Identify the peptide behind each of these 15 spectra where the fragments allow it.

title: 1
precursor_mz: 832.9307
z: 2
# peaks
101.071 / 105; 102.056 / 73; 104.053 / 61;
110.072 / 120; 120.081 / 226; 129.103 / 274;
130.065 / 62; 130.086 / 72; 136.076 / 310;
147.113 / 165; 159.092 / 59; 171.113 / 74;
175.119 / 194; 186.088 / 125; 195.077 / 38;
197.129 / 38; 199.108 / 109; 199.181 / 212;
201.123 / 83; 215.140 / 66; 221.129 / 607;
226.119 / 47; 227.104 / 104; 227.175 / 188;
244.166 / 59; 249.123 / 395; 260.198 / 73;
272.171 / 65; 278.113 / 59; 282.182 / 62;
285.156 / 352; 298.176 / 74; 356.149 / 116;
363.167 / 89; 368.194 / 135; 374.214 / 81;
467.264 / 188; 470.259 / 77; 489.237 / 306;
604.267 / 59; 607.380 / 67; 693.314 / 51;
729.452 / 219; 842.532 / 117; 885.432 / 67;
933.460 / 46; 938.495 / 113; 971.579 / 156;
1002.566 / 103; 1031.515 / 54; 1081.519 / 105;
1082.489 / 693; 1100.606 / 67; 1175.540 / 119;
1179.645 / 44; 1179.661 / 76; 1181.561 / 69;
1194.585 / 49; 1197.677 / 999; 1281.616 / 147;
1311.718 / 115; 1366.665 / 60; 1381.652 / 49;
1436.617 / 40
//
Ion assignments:
m/z 147.11: y1
m/z 604.27: y5
m/z 1031.52: y9
m/z 1194.59: y10
m/z 1366.67: y12
m/z 199.11: b2
m/z 298.18: b3
m/z 470.26: b5
m/z 129.10: y1-H2O
m/z 130.09: y1-NH3
m/z 171.11: a2
m/z 101.07: Q immonium
m/z 104.05: M immonium
m/z 136.08: Y immonium
Top candidate: TPVTAYVSIQNPMDK with an M+1 precursor
Estimated probability: 55%
Not ruled out: NAVVTVPAYFNDAQR 15%
More than one peptide fits the precursor and some of the fragments.

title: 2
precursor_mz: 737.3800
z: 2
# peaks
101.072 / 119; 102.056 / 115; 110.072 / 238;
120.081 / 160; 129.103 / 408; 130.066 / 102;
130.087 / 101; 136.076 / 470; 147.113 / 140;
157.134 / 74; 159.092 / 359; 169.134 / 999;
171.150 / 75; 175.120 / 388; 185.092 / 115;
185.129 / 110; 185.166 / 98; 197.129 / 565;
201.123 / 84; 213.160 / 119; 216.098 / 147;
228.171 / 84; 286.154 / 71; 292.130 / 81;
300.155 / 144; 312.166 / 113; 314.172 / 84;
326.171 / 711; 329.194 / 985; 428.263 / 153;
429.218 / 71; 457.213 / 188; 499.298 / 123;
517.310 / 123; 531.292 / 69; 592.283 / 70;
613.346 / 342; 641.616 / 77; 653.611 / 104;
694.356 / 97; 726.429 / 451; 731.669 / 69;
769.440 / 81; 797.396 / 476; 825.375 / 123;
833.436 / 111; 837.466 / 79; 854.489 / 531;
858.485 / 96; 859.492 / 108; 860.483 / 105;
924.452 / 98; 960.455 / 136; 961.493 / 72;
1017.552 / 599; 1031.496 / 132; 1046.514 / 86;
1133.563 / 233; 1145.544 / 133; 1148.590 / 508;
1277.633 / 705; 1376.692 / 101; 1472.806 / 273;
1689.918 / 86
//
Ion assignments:
m/z 175.12: y1
m/z 329.19: y3
m/z 428.26: y4
m/z 499.30: y5
m/z 613.35: y6
m/z 726.43: y7
m/z 854.49: y8
m/z 1017.55: y9
m/z 1148.59: y10
m/z 1277.63: y11
m/z 1376.69: y12
m/z 197.13: b2
m/z 326.17: b3
m/z 457.21: b4
m/z 1046.51: b9
m/z 312.17: y3-NH3
m/z 837.47: y8-NH3
m/z 169.13: a2
m/z 429.22: a4
m/z 292.13: internal YQ
m/z 101.07: Q immonium
m/z 102.06: E immonium
m/z 136.08: Y immonium
Top candidate: PVEMYQLNAVPGR
Estimated probability: 99%
Not ruled out: none found

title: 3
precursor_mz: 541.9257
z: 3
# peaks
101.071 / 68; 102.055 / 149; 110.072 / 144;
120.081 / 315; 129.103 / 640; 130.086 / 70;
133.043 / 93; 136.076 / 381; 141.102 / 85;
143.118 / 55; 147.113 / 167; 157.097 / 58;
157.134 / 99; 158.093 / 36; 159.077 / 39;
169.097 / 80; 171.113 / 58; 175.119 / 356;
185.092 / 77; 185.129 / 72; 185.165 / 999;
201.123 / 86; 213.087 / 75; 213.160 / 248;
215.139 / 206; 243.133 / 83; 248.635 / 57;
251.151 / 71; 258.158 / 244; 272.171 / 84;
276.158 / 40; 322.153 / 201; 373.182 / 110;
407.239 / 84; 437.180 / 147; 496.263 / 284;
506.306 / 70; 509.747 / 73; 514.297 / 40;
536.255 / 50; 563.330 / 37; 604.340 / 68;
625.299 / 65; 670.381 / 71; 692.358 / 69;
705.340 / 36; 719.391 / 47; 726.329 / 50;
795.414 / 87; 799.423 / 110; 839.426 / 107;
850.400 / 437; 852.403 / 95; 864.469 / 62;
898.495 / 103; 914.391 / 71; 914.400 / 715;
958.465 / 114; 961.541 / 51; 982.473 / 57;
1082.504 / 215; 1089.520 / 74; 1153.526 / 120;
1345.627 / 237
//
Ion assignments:
m/z 175.12: y1
m/z 322.15: y2
m/z 914.40: y8
m/z 1153.53: y11
m/z 213.16: b2
m/z 158.09: y1-NH3
m/z 258.16: y2-CH4SO
m/z 850.40: y8-CH4SO
m/z 692.36: b7-H2O
m/z 185.17: a2
m/z 536.26: prec-NH3(3+)
m/z 102.06: E immonium
Top candidate: VIEEAPAPGLSVDM(+15.99)R and an aluminium ion in place of three protons (+23.958 Da), position not fixed by the fragments
Estimated probability: 40%
Not ruled out: none found

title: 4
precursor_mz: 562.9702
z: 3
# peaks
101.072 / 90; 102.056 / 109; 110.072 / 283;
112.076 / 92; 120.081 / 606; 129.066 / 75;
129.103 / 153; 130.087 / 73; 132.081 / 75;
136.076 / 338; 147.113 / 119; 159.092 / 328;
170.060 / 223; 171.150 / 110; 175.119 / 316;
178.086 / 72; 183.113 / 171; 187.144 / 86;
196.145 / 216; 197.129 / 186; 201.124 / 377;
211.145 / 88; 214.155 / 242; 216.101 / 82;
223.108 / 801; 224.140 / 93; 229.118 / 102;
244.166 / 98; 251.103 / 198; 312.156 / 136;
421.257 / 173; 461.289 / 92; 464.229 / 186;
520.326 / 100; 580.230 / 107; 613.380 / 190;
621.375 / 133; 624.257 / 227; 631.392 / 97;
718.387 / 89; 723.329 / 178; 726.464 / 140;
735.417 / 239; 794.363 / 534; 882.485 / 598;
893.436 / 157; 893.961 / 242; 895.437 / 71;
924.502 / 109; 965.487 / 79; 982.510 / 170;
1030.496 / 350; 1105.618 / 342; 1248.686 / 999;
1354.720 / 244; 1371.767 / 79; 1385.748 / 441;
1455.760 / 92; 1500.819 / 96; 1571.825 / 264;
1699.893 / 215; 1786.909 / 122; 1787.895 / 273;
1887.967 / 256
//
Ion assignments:
m/z 147.11: y1
m/z 613.38: y5
m/z 726.46: y6
m/z 1371.77: y11
m/z 1500.82: y12
m/z 129.10: y1-H2O
m/z 130.09: y1-NH3
m/z 102.06: E immonium
m/z 120.08: F immonium
m/z 159.09: W immonium
Top candidate: WEK(+27.99)LDNFINRPVK
Estimated probability: 25%
Not ruled out: (+27.99)-WEKLDNFINRPVK 10%
Too few site-determining ions to place the modification firmly.

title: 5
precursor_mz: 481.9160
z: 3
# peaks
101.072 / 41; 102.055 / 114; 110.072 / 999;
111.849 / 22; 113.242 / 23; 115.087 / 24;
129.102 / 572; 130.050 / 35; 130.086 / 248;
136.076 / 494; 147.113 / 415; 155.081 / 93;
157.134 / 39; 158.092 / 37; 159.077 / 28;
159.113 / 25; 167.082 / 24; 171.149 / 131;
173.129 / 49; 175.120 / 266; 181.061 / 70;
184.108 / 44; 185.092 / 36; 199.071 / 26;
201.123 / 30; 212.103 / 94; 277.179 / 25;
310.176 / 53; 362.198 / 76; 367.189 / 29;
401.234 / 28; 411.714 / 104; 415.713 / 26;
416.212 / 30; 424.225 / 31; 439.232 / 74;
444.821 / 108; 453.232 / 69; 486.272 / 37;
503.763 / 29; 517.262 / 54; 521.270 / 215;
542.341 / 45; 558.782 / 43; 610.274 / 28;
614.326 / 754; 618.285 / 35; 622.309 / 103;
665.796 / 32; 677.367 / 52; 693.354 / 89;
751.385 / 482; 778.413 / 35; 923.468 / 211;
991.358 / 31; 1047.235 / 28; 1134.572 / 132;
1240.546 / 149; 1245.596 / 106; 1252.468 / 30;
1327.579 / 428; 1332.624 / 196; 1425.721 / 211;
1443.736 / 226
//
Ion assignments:
m/z 147.11: y1
m/z 310.18: y2
m/z 424.23: y3
m/z 521.27: y4
m/z 622.31: y5
m/z 693.35: y6
m/z 415.71: y7(2+)
m/z 614.33: b6
m/z 751.39: b7
m/z 411.71: b8(2+)
m/z 923.47: b9
m/z 1134.57: b11
m/z 129.10: y1-H2O
m/z 130.09: y1-NH3
m/z 367.19: b7-H2O(2+)
m/z 453.23: b9-H2O(2+)
m/z 558.78: b11-H2O(2+)
m/z 1443.74: prec
m/z 184.11: internal PN-CO
m/z 212.10: internal PN
m/z 110.07: H immonium
m/z 136.08: Y immonium
Top candidate: RVVGSDHATPNYK
Estimated probability: 99%
Not ruled out: none found

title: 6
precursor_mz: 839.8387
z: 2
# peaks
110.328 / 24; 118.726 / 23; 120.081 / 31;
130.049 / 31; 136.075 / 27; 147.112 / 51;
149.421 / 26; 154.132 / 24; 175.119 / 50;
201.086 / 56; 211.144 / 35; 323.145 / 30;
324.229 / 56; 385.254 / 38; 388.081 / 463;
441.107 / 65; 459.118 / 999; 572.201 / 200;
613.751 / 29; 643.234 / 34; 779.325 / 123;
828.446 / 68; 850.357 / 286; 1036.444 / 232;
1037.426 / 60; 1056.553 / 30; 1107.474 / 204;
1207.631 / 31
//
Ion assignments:
m/z 147.11: y1
m/z 779.33: y6
m/z 850.36: y7
m/z 1036.44: y8
m/z 1107.47: y9
m/z 388.08: b3
m/z 459.12: b4
m/z 572.20: b5
m/z 643.23: b6
m/z 441.11: b4-H2O
m/z 201.09: internal EA
Top candidate: C(+39.99)DEALAWAENEMEK
Estimated probability: 70%
Not ruled out: none found

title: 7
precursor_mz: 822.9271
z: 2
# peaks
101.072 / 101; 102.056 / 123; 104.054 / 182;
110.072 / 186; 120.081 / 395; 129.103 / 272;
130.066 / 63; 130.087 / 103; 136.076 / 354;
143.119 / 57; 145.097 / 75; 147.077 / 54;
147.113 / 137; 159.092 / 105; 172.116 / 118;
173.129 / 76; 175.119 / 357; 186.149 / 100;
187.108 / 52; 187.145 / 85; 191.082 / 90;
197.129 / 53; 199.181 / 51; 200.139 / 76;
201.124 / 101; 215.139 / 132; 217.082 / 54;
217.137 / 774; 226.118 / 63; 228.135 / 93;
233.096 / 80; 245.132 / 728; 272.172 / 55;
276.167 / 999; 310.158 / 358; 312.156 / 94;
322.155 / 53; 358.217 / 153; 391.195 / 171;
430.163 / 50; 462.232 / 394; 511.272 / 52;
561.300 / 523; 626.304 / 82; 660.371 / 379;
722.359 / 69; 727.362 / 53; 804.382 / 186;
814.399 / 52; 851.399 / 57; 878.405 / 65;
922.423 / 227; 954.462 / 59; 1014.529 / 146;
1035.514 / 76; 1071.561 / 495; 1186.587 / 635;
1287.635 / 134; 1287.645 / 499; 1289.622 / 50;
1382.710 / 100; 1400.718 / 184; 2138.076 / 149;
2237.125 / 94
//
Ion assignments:
m/z 175.12: y1
m/z 276.17: y2
m/z 391.20: y3
m/z 462.23: y4
m/z 561.30: y5
m/z 660.37: y6
m/z 1014.53: y7
m/z 1071.56: y8
m/z 1186.59: y9
m/z 1287.64: y10
m/z 1400.72: y11
m/z 245.13: b2
m/z 358.22: b3
m/z 1382.71: y11-H2O
m/z 727.36: b12-NH3(2+)
m/z 217.14: a2
m/z 187.15: internal LT-CO
m/z 197.13: internal LT-H2O
m/z 215.14: internal LT
m/z 217.08: internal TD
m/z 511.27: internal GK(+226.08)V
m/z 104.05: M immonium
Top candidate: MLLTDGK(+226.08)VVADTR
Estimated probability: 90%
Not ruled out: none found

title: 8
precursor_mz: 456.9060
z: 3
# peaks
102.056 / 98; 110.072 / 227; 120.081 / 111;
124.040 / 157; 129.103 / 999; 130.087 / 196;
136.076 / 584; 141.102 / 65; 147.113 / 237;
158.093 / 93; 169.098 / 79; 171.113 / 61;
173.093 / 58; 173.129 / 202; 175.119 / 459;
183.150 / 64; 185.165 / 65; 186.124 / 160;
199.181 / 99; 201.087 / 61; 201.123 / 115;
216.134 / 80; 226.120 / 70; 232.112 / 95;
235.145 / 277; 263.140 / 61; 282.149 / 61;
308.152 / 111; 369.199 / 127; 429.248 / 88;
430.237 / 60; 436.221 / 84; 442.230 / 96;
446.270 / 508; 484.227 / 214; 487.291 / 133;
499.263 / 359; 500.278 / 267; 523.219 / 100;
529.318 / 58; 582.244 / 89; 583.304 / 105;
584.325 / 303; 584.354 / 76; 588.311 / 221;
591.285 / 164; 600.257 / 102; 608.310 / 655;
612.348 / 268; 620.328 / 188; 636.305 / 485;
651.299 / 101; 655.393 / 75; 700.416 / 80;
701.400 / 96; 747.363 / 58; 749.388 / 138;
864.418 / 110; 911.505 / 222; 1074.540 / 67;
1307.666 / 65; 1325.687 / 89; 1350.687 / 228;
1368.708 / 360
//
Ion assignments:
m/z 147.11: y1
m/z 620.33: y5
m/z 523.22: b4
m/z 636.31: b5
m/z 749.39: b6
m/z 864.42: b7
m/z 129.10: y1-H2O
m/z 130.09: y1-NH3
m/z 487.29: y4-H2O
m/z 608.31: a5
m/z 1368.71: prec
m/z 102.06: E immonium
Top candidate: LRNDILDETKK with an aluminium ion in place of three protons (+23.958 Da) (unlocalised)
Estimated probability: 40%
Not ruled out: none found

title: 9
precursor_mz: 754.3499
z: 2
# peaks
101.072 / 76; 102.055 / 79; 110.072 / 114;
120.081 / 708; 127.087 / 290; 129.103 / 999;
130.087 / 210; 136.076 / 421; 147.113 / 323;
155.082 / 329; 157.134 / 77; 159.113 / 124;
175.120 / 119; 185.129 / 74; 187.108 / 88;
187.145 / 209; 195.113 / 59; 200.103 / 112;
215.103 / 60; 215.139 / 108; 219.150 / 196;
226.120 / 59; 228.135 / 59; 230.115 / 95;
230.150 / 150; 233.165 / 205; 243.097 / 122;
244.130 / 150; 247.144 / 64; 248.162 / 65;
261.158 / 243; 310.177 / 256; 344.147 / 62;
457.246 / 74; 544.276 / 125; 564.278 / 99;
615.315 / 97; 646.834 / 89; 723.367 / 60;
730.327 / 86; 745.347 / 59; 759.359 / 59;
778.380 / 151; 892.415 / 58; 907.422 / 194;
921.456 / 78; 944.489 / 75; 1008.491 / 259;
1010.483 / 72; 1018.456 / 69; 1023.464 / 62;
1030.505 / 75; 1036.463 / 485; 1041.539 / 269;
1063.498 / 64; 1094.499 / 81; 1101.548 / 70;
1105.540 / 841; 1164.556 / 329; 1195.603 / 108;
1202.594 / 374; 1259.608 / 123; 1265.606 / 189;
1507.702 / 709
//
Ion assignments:
m/z 147.11: y1
m/z 310.18: y2
m/z 457.25: y3
m/z 544.28: y4
m/z 615.32: y5
m/z 778.38: y6
m/z 907.42: y7
m/z 1036.46: y8
m/z 1164.56: y9
m/z 1265.61: y10
m/z 243.10: b2
m/z 344.15: b3
m/z 730.33: b6
m/z 129.10: y1-H2O
m/z 130.09: y1-NH3
m/z 1018.46: y8-H2O
m/z 215.10: a2
m/z 745.35: prec-H2O(2+)
m/z 1507.70: prec
m/z 102.06: E immonium
m/z 120.08: F immonium
m/z 136.08: Y immonium
Top candidate: (+27.99)-DVTKEEYASFYK
Estimated probability: 85%
Not ruled out: none found

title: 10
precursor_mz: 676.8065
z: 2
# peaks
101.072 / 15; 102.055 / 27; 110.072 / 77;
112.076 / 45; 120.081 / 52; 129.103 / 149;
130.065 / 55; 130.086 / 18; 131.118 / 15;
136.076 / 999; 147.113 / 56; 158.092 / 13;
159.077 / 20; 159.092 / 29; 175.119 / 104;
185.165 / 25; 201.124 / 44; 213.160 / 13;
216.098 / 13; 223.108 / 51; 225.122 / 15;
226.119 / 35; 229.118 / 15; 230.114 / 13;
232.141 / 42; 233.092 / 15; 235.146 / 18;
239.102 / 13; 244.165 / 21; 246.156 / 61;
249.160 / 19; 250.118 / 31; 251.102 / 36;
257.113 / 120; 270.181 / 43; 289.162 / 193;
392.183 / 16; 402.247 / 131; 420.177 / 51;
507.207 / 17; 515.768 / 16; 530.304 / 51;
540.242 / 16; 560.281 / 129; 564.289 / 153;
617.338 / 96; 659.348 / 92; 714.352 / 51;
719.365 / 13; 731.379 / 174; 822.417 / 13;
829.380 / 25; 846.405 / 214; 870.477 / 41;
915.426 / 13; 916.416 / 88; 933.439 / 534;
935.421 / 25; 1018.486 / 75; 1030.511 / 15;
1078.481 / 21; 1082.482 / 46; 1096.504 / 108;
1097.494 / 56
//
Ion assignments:
m/z 175.12: y1
m/z 232.14: y2
m/z 289.16: y3
m/z 402.25: y4
m/z 530.30: y5
m/z 617.34: y6
m/z 731.38: y7
m/z 846.41: y8
m/z 933.44: y9
m/z 1096.50: y10
m/z 257.11: b2
m/z 420.18: b3
m/z 507.21: b4
m/z 158.09: y1-NH3
m/z 714.35: y7-NH3
m/z 829.38: y8-NH3
m/z 915.43: y9-H2O
m/z 916.42: y9-NH3
m/z 540.24: y10-NH3(2+)
m/z 239.10: b2-H2O
m/z 229.12: a2
m/z 392.18: a3
m/z 216.10: internal SQ
m/z 223.11: internal YS-CO
m/z 233.09: internal YS-H2O
m/z 251.10: internal YS
m/z 101.07: Q immonium
m/z 102.06: E immonium
m/z 136.08: Y immonium
Top candidate: (+27.99)-EVYSDNSQLGGR
Estimated probability: 85%
Not ruled out: none found

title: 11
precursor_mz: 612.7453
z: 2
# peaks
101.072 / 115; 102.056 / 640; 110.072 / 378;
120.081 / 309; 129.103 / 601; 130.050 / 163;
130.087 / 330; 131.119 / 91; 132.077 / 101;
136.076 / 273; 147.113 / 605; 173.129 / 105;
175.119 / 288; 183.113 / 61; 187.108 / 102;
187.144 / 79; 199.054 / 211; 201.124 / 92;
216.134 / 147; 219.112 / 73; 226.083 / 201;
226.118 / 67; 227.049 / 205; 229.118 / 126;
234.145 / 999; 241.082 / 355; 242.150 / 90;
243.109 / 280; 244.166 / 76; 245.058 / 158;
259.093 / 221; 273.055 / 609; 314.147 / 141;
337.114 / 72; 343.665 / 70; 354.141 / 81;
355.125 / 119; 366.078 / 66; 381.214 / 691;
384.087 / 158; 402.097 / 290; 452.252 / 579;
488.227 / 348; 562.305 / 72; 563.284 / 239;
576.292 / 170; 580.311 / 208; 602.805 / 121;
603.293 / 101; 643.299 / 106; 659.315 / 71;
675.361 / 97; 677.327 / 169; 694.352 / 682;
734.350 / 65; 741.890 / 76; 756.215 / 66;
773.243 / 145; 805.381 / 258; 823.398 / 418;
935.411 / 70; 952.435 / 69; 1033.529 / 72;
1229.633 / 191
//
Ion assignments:
m/z 147.11: y1
m/z 234.15: y2
m/z 381.21: y3
m/z 452.25: y4
m/z 580.31: y5
m/z 694.35: y6
m/z 823.40: y7
m/z 952.44: y8
m/z 273.06: b2
m/z 402.10: b3
m/z 773.24: b6
m/z 129.10: y1-H2O
m/z 130.09: y1-NH3
m/z 216.13: y2-H2O
m/z 562.31: y5-H2O
m/z 563.28: y5-NH3
m/z 677.33: y6-NH3
m/z 805.38: y7-H2O
m/z 935.41: y8-NH3
m/z 384.09: b3-H2O
m/z 756.22: b6-NH3
m/z 245.06: a2
m/z 219.11: internal AF
m/z 241.08: internal EE-H2O
m/z 243.11: internal NQ
m/z 259.09: internal EE
m/z 314.15: internal NQA
m/z 101.07: Q immonium
m/z 102.06: E immonium
m/z 120.08: F immonium
Top candidate: C(+39.99)EEENQAFSK
Estimated probability: 75%
Not ruled out: none found

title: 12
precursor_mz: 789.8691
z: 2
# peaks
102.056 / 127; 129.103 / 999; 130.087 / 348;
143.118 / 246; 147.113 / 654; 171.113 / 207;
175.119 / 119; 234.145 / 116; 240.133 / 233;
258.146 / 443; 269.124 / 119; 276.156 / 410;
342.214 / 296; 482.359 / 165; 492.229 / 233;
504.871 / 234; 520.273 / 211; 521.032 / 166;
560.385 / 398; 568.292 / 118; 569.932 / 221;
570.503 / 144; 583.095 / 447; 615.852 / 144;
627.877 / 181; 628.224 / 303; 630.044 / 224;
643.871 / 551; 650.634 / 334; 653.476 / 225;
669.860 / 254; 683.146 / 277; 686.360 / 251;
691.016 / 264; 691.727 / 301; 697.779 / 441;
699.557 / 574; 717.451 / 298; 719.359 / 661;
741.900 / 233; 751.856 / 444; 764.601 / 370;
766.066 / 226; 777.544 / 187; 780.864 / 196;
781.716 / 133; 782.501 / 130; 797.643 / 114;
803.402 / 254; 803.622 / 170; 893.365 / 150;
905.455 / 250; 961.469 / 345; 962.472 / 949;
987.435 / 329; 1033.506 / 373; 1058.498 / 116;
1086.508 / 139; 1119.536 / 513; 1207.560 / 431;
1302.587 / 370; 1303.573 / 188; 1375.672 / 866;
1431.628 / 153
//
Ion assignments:
m/z 147.11: y1
m/z 276.16: y2
m/z 492.23: y4
m/z 1375.67: y11
m/z 987.44: b8
m/z 1086.51: b9
m/z 1302.59: b11
m/z 1431.63: b12
m/z 129.10: y1-H2O
m/z 130.09: y1-NH3
m/z 258.15: y2-H2O
m/z 780.86: prec-NH3(2+)
m/z 102.06: E immonium
Top candidate: SDLEQEREVSEEK with an M+1 precursor
Estimated probability: 75%
Not ruled out: none found

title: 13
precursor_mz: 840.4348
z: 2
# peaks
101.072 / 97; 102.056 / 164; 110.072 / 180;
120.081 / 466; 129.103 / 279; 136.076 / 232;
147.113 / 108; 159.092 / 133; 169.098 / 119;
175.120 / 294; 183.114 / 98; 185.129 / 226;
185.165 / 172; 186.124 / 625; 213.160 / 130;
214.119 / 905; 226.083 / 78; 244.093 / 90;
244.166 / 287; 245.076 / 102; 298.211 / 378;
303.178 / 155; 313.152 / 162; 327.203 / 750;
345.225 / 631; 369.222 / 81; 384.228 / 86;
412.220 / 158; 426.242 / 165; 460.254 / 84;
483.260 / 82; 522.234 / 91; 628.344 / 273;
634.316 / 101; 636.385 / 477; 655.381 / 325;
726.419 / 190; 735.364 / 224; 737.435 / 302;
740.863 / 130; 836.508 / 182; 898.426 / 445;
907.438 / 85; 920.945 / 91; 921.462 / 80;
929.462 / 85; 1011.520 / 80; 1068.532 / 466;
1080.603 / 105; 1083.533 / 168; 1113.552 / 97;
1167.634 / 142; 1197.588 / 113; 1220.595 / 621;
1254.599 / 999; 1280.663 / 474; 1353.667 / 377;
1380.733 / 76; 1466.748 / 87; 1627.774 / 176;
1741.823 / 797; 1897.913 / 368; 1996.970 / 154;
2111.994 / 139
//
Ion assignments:
m/z 175.12: y1
m/z 345.23: y3
m/z 460.25: y4
m/z 634.32: y6
m/z 735.36: y7
m/z 898.43: y8
m/z 1011.52: y9
m/z 1068.53: y10
m/z 1254.60: y12
m/z 1353.67: y13
m/z 1466.75: y14
m/z 214.12: b2
m/z 327.20: b3
m/z 186.12: a2
m/z 185.17: internal VL-CO
m/z 213.16: internal VL
m/z 226.08: internal GEG-H2O
m/z 244.09: internal GEG
m/z 102.06: E immonium
m/z 136.08: Y immonium
Top candidate: NVLVGEGLYTSSN(+0.98)GIR
Estimated probability: 99%
Not ruled out: none found

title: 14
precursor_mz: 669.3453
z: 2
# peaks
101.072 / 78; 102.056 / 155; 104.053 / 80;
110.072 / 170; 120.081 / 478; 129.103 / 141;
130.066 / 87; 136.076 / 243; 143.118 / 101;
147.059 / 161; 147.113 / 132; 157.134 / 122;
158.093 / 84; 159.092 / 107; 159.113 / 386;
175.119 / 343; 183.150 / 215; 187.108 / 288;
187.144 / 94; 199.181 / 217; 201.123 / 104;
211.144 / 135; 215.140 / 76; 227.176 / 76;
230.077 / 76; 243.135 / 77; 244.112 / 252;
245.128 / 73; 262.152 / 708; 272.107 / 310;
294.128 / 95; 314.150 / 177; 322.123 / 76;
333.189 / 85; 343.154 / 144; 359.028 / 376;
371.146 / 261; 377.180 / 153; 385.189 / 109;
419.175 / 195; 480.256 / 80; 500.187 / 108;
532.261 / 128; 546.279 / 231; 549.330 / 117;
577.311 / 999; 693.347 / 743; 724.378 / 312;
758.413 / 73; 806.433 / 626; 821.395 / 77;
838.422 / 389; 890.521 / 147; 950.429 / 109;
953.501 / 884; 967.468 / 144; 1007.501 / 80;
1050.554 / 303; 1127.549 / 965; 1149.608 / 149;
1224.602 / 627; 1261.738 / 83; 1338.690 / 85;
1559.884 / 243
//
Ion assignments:
m/z 175.12: y1
m/z 546.28: y4
m/z 693.35: y5
m/z 806.43: y6
m/z 953.50: y7
m/z 1127.55: y8
m/z 1224.60: y9
m/z 211.14: b2
m/z 385.19: b3
m/z 532.26: b4
m/z 158.09: y1-NH3
m/z 183.15: a2
m/z 419.18: internal PC(+71.04)F
m/z 120.08: F immonium
m/z 159.09: W immonium
Top candidate: LPC(+71.04)FIFANWR
Estimated probability: 90%
Not ruled out: none found

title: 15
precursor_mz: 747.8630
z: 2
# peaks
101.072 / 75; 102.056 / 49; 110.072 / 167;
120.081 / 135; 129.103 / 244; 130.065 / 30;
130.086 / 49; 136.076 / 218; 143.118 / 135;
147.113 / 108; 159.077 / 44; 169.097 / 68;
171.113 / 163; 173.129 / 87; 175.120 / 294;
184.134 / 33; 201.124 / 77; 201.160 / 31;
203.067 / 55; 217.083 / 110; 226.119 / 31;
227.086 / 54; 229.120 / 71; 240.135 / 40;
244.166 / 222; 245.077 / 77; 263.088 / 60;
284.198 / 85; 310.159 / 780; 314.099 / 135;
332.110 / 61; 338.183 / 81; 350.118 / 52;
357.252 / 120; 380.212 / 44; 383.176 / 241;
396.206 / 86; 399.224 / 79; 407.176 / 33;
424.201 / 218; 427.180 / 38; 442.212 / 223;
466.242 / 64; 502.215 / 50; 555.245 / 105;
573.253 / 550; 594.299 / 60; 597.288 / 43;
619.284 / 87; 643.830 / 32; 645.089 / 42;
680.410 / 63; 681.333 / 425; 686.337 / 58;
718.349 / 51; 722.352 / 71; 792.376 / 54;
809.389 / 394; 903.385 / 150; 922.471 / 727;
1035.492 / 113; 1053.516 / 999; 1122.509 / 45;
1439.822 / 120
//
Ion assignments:
m/z 175.12: y1
m/z 338.18: y2
m/z 466.24: y3
m/z 594.30: y4
m/z 681.33: y5
m/z 809.39: y6
m/z 922.47: y7
m/z 1053.52: y8
m/z 442.21: b2
m/z 573.25: b3
m/z 686.34: b4
m/z 424.20: b2-H2O
m/z 555.25: b3-H2O
m/z 101.07: Q immonium
m/z 136.08: Y immonium
Top candidate: SK(+226.08)MLQSQQYR
Estimated probability: 90%
Not ruled out: none found

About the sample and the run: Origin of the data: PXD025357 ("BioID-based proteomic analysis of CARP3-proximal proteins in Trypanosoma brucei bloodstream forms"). Source species: Trypanosoma brucei. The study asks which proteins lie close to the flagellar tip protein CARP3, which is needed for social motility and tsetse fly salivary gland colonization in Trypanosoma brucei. Digestion protease: trypsin. Acquired on Q Exactive. Fragment peaks have been charge-reduced to 1+ wherever their charge could be determined.